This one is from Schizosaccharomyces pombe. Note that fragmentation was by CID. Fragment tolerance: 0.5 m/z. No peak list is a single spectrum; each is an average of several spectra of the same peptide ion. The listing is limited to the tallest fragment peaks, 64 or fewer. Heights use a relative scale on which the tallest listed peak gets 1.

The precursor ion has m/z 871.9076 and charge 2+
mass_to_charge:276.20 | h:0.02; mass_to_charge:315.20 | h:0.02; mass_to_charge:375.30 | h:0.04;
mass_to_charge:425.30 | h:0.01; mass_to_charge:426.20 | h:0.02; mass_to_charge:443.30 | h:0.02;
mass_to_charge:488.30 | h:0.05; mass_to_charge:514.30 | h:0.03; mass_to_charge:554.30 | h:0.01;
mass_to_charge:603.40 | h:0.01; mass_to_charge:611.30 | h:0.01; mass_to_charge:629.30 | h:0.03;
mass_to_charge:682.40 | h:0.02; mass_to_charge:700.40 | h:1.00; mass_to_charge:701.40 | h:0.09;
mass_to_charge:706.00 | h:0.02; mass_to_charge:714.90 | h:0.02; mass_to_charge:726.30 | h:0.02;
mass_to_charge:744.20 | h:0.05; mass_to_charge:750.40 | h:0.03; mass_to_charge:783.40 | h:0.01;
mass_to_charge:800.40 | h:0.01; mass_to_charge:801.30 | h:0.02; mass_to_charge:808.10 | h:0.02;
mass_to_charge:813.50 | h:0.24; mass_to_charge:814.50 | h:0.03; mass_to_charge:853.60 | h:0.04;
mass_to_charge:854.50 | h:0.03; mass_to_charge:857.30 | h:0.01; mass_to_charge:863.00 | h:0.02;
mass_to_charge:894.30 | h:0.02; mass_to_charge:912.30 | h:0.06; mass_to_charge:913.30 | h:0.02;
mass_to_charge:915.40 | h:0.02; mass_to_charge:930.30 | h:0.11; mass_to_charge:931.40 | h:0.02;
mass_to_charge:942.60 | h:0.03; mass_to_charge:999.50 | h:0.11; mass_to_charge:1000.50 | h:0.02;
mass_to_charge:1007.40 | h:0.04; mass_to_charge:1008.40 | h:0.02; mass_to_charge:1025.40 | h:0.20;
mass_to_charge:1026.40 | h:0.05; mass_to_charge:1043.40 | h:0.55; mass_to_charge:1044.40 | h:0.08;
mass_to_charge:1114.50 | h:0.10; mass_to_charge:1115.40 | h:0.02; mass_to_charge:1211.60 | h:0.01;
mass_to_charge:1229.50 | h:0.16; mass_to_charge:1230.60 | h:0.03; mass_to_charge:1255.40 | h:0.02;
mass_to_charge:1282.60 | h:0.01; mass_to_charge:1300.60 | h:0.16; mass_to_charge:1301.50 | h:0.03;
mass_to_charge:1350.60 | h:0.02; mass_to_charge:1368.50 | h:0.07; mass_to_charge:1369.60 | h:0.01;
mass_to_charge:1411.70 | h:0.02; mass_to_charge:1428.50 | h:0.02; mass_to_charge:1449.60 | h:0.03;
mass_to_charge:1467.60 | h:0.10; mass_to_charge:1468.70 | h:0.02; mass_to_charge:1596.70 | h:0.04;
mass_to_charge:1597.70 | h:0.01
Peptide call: GADAQADDGEIPDLVEK (99%)
Elemental formula: C72H115N19O31
Calculated monoisotopic mass: 1741.8006 Da
Source protein: Nascent polypeptide-associated complex subunit beta (btf3, Q92371)
Peak annotations: y2 (276.20), y3 (375.30), y4 (488.30), y6 (700.40), y7 (813.50), y8 (942.60), y9 (999.50), y10 (1114.50), y11 (1229.50), y12 (1300.60), y13^2 (714.90), y14^2 (750.40), b5 (443.30), b6 (514.30), b7 (629.30), b8 (744.20), b9 (801.30), b10 (930.30), b11 (1043.40), b13 (1255.40), b14 (1368.50), b15 (1467.60), y6-18 (682.40), y11-18 (1211.60), y12-18 (1282.60), y13-18^2 (706.00), b10-18 (912.30), b11-18 (1025.40), b14-18 (1350.60), b15-18 (1449.60), y6 isotope (701.40), y7 isotope (814.50), b10 isotope (931.40), y9 isotope (1000.50), b11 isotope (1044.40), y10 isotope (1115.40), y11 isotope (1230.60), y12 isotope (1301.50), b14 isotope (1369.60), b15 isotope (1468.70)